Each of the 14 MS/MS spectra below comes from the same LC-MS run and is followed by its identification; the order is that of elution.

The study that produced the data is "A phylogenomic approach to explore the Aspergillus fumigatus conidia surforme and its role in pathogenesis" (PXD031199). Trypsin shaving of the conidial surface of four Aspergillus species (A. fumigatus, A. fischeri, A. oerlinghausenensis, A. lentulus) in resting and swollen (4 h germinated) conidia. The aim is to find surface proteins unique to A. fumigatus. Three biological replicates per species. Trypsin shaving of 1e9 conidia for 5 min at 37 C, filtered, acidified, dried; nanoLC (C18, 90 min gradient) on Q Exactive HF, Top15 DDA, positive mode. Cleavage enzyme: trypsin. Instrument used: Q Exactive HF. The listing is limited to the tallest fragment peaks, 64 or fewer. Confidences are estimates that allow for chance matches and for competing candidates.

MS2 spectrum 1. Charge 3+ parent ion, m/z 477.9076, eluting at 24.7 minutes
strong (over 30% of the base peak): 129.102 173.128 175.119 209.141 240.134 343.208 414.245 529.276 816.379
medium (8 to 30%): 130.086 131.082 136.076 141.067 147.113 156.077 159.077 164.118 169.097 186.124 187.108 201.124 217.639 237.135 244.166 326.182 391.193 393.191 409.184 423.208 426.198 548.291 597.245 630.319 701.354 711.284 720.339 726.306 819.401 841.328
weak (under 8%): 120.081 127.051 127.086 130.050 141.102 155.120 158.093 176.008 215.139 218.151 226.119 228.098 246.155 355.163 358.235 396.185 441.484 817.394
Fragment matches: [(131.082, "a2"), (141.067, "b2-H2O"), (158.093, "y1-NH3"), (159.077, "b2"), (175.119, "y1"), (228.098, "b3-H2O"), (240.134, "internal APA"), (246.155, "y2"), (326.182, "y3-NH3"), (343.208, "y3"), (355.163, "internal DAPA"), (393.191, "b8-NH3^2"), (414.245, "y4"), (529.276, "y5"), (630.319, "y6"), (701.354, "y7"), (816.379, "y8")]
Likeliest peptide: GTSIEKDATDAPAR, 99%

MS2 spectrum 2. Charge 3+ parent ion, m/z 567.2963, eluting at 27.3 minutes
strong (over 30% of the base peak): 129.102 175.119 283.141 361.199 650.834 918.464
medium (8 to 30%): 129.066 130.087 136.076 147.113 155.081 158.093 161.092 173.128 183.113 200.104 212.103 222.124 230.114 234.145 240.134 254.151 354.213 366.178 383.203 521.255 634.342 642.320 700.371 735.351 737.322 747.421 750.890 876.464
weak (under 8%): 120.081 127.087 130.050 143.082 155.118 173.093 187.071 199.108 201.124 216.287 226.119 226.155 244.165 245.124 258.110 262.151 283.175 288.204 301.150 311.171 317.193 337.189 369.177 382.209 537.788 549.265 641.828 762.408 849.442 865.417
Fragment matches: [(129.066, "b2"), (158.093, "y1-NH3"), (175.119, "y1"), (200.104, "b3"), (212.103, "internal GAT-H2O"), (230.114, "internal GAT"), (245.124, "y2-NH3"), (262.151, "y2"), (283.141, "b4-H2O"), (301.150, "b4"), (382.209, "b5-H2O"), (383.203, "b8-NH3^2"), (537.788, "y10^2"), (641.828, "y12-H2O^2"), (642.320, "y12-NH3^2"), (650.834, "y12^2"), (700.371, "y13^2"), (750.890, "y14^2"), (918.464, "y9")]
Likeliest peptide: AGATVPERPSSQGSISR, 99%

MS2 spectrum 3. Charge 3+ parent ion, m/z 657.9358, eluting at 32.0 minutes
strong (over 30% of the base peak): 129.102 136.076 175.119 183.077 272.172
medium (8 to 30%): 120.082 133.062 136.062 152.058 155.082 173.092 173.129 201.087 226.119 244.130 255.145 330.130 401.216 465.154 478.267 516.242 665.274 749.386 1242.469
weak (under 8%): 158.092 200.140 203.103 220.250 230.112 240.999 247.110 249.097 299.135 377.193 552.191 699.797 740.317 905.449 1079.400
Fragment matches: [(136.076, "imm(Y)"), (158.092, "y1-NH3"), (173.092, "a2"), (175.119, "y1"), (183.077, "b2-H2O"), (201.087, "b2"), (255.145, "y2-NH3"), (272.172, "y2"), (330.130, "b3"), (377.193, "internal GRY"), (401.216, "y3"), (516.242, "y4")]
Likeliest peptide: [Acetyl]-SAEYDNENGRYDDEPR, 90%

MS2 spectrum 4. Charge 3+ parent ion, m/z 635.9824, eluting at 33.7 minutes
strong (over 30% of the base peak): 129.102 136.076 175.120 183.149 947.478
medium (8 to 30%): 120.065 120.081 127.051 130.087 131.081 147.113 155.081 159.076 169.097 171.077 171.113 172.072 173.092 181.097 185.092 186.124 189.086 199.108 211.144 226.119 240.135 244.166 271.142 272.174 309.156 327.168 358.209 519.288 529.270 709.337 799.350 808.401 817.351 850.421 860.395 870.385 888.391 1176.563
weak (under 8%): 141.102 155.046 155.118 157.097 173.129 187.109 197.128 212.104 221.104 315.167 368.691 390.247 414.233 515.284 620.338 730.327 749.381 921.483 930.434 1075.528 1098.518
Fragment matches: [(120.065, "y1"), (189.086, "y2-H2O"), (211.144, "b2-NH3"), (709.337, "y7"), (730.327, "b6"), (799.350, "b7-H2O"), (808.401, "y8"), (817.351, "b7"), (850.421, "b16^2"), (860.395, "a8"), (870.385, "b8-H2O"), (888.391, "b8"), (921.483, "y9"), (1098.518, "b10")]
Likeliest peptide: KVEDEESAPLVGKETSST, 90%

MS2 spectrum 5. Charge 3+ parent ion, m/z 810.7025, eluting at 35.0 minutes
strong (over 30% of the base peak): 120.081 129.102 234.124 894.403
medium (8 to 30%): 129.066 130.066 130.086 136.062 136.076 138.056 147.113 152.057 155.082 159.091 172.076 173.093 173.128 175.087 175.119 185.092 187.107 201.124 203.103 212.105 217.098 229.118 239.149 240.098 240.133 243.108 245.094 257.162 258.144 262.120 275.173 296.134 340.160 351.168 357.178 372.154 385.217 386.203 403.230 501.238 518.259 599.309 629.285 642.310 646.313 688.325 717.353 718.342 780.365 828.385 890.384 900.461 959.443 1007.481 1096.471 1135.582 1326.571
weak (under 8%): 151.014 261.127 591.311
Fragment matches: [(120.081, "imm(F)"), (129.102, "y1-H2O"), (130.086, "y1-NH3"), (147.113, "y1"), (159.091, "imm(W)"), (234.124, "a2"), (245.094, "b2-NH3"), (257.162, "y2-H2O"), (258.144, "y2-NH3"), (262.120, "b2"), (275.173, "y2"), (340.160, "internal QPN"), (372.154, "internal QDQ"), (385.217, "y3-H2O"), (386.203, "y3-NH3"), (403.230, "y3"), (501.238, "y4-NH3"), (518.259, "y4"), (629.285, "y5-NH3"), (646.313, "y5"), (717.353, "y6"), (828.385, "y7-NH3"), (890.384, "b7"), (959.443, "y8"), (1326.571, "b11-NH3")]
Likeliest peptide: NFDGNWRQPNNQNQAQDQQK, 90%

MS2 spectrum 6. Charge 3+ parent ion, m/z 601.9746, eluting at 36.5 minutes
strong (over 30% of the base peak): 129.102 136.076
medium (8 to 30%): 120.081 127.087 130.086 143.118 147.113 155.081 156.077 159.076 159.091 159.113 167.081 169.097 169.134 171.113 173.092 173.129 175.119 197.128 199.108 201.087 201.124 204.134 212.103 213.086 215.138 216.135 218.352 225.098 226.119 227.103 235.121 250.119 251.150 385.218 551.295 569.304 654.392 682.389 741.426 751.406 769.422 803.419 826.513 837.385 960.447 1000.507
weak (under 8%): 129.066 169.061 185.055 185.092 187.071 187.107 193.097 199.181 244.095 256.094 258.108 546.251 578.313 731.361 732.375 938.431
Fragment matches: [(127.087, "b2-NH3^2"), (129.102, "y1-H2O"), (130.086, "y1-NH3"), (147.113, "y1"), (187.107, "y2-NH3"), (204.134, "y2"), (385.218, "b3"), (551.295, "b5-H2O"), (569.304, "b5"), (578.313, "y6"), (654.392, "a6"), (682.389, "b6"), (741.426, "a7"), (751.406, "b7-H2O"), (769.422, "b7")]
Likeliest peptide: LRDPSLSPTGSDTSSVGK, 99%

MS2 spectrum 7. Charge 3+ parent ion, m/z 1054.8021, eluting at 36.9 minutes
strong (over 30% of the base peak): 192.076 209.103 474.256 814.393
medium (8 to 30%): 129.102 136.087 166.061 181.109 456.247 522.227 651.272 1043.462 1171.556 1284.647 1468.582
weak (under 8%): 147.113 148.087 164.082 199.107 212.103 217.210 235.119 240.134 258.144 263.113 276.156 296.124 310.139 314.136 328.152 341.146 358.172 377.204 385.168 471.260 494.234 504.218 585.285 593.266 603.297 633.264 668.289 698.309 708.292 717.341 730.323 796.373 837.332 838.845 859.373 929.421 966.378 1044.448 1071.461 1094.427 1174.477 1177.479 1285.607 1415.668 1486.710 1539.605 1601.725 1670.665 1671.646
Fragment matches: [(129.102, "y1-H2O"), (147.113, "y1"), (181.109, "a2"), (199.107, "internal PT"), (209.103, "b2"), (212.103, "internal PN"), (235.119, "internal HP"), (258.144, "y2-H2O"), (276.156, "y2"), (296.124, "internal PSE-H2O"), (310.139, "internal EPT-H2O"), (314.136, "internal PSE"), (328.152, "internal EPT"), (341.146, "internal PNE"), (358.172, "internal KND"), (377.204, "y3"), (385.168, "internal PSEA"), (456.247, "y4-H2O"), (474.256, "y4"), (494.234, "a5"), (504.218, "b5-H2O"), (522.227, "b5"), (585.285, "y5-H2O"), (593.266, "b6"), (603.297, "y5"), (651.272, "internal PSEAHE"), (668.289, "internal PNEPTE"), (717.341, "y6"), (730.323, "b7"), (796.373, "y7-H2O"), (814.393, "y7"), (838.845, "b16^2"), (859.373, "b8"), (929.421, "y8"), (1043.462, "y9"), (1171.556, "y10"), (1174.477, "b11"), (1284.647, "y11"), (1415.668, "y12"), (1486.710, "y13"), (1601.725, "y14")]
Likeliest peptide: AHPSEAHEGEEQTSADAMIKNDPNEPTEK, 99%

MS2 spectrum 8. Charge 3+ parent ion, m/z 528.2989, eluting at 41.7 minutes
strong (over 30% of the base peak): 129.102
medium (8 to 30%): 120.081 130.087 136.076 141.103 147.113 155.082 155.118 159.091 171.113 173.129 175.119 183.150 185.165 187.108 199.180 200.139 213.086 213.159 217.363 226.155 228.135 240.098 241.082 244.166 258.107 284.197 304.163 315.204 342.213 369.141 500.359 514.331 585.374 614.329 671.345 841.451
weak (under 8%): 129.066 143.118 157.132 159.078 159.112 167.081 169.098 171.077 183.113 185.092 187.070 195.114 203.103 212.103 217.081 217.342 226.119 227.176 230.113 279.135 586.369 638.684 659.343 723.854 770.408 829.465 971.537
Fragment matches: [(129.102, "y1-H2O"), (130.087, "y1-NH3"), (147.113, "y1"), (199.180, "a2"), (226.155, "y2-H2O"), (227.176, "b2"), (244.166, "y2"), (315.204, "y3"), (514.331, "y5"), (585.374, "y6"), (971.537, "y10")]
Likeliest peptide: LLQEQADSLAAKAPK, 99%

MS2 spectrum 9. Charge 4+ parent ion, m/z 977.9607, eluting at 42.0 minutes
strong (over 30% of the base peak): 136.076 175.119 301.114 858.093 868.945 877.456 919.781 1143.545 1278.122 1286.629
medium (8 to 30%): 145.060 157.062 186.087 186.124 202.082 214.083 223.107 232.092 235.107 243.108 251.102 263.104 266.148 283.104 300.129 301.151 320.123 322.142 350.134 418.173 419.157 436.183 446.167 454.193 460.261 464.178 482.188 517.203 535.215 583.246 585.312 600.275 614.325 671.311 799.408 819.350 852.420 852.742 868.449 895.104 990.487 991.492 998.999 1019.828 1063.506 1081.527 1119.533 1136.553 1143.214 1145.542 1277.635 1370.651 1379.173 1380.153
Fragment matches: [(136.076, "imm(Y)"), (145.060, "b2"), (175.119, "y1"), (186.087, "internal GQ"), (202.082, "internal SN"), (214.083, "b3-H2O"), (223.107, "internal SY-CO"), (232.092, "b3"), (235.107, "internal YA"), (243.108, "internal NQ"), (251.102, "internal SY"), (300.129, "internal GGGQ"), (301.114, "b4-H2O"), (301.151, "internal SNV"), (322.142, "internal SYA"), (454.193, "a5"), (460.261, "y3"), (464.178, "b5-H2O"), (482.188, "b5"), (535.215, "b6-H2O"), (585.312, "y14^3"), (614.325, "y10^2"), (799.408, "y6-NH3"), (858.093, "y22^3"), (868.449, "y14-H2O^2"), (868.945, "y14-NH3^2"), (877.456, "y14^2"), (919.781, "y24^3"), (990.487, "y17-NH3^2"), (998.999, "y17^2"), (1019.828, "y27^3"), (1081.527, "y29^3"), (1119.533, "y31^3"), (1143.214, "y32^3"), (1143.545, "y32^3 13C"), (1278.122, "y22-NH3^2"), (1286.629, "y22^2"), (1370.651, "y24-NH3^2"), (1379.173, "y24^2")]
Likeliest peptide: SGSSYAGGGQSNVGQPSVYEAGDQRNQPQSVLNERER, 90%

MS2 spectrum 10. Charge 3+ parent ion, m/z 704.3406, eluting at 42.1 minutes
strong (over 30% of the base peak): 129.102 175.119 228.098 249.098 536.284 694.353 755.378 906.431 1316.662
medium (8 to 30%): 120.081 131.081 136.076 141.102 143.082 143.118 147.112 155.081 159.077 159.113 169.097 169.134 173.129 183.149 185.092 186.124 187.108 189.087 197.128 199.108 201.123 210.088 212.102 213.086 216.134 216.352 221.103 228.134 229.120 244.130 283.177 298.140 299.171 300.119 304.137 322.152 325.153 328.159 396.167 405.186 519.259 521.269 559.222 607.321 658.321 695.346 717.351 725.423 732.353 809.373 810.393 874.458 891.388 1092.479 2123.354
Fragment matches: [(131.081, "a2"), (136.076, "imm(Y)"), (159.077, "b2"), (175.119, "y1"), (228.098, "b3-H2O"), (298.140, "internal PAE"), (300.119, "internal PDS"), (322.152, "internal PSH"), (519.259, "y4-NH3"), (536.284, "y4"), (607.321, "y5"), (694.353, "y6"), (809.373, "y7"), (810.393, "y15-H2O^2"), (906.431, "y8")]
Likeliest peptide: ASSVEPSHPAEIPDSAPTYR, 90%

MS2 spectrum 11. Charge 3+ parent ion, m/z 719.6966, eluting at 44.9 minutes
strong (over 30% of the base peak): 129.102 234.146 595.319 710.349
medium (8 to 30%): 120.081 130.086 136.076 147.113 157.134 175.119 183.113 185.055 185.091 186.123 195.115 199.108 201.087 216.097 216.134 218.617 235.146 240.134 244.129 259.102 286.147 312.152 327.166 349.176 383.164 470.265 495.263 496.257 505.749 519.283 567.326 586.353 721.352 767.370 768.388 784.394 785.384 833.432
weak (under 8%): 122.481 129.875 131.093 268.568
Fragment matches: [(129.102, "y1-H2O"), (130.086, "y1-NH3"), (147.113, "y1"), (216.134, "y2-H2O"), (234.146, "y2"), (349.176, "y3"), (383.164, "b3"), (496.257, "b4"), (505.749, "b9^2"), (519.283, "y5"), (567.326, "a5"), (595.319, "b5"), (710.349, "b6"), (767.370, "b7"), (833.432, "y8")]
Likeliest peptide: [Gln->pyro-Glu]-QRDIVDGKDSQVLSNGLDSK, 99%

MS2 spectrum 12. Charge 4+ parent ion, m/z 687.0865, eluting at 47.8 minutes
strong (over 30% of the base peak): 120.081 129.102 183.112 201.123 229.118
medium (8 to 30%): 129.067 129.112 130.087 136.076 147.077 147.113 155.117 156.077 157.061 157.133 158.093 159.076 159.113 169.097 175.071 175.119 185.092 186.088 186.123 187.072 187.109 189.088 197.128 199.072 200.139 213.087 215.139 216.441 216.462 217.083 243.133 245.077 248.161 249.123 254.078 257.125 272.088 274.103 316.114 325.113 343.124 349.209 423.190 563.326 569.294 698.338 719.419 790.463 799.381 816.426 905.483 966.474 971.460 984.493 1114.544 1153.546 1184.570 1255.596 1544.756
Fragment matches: [(120.081, "imm(F)"), (129.102, "y1-H2O"), (130.087, "y1-NH3"), (136.076, "imm(Y)"), (147.113, "y1"), (201.123, "a2"), (229.118, "b2"), (248.161, "y2"), (257.125, "internal NAA"), (274.103, "internal SAD"), (316.114, "internal ADE"), (349.209, "y3"), (423.190, "internal GYTT"), (569.294, "y5"), (698.338, "y6"), (799.381, "y7"), (966.474, "y9-H2O"), (984.493, "y9"), (1184.570, "y11"), (1255.596, "y12"), (1544.756, "y15")]
Likeliest peptide: LDSSADEVNAAKAAFAAEGKTEGYTTK, 90%

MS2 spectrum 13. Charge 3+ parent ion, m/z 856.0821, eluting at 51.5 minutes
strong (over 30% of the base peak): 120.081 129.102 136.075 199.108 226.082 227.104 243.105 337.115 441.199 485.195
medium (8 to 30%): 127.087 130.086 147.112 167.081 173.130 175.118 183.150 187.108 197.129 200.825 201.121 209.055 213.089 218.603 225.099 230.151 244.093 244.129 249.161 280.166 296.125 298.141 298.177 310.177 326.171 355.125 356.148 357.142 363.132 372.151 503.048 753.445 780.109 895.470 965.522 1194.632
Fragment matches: [(129.102, "y1-H2O"), (130.086, "y1-NH3"), (136.075, "imm(Y)"), (147.112, "y1"), (310.177, "y2"), (357.142, "b3"), (485.195, "b4"), (753.445, "y6"), (965.522, "y8")]
Likeliest peptide: [Acetyl]-AENQAPEVDYTLNNPDTLTKYK, 90%

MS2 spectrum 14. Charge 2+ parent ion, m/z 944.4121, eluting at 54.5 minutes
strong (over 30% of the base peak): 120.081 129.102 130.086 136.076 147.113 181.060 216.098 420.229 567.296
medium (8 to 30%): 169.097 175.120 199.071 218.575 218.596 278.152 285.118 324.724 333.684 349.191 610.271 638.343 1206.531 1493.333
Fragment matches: [(120.081, "imm(F)"), (129.102, "y1-H2O"), (130.086, "y1-NH3"), (147.113, "y1"), (199.071, "b2-NH3"), (216.098, "b2"), (278.152, "y2"), (285.118, "b3-H2O"), (349.191, "y3"), (420.229, "y4"), (567.296, "y5"), (638.343, "y6")]
Likeliest peptide: SQSQNANDFEEAFAAMK, 90%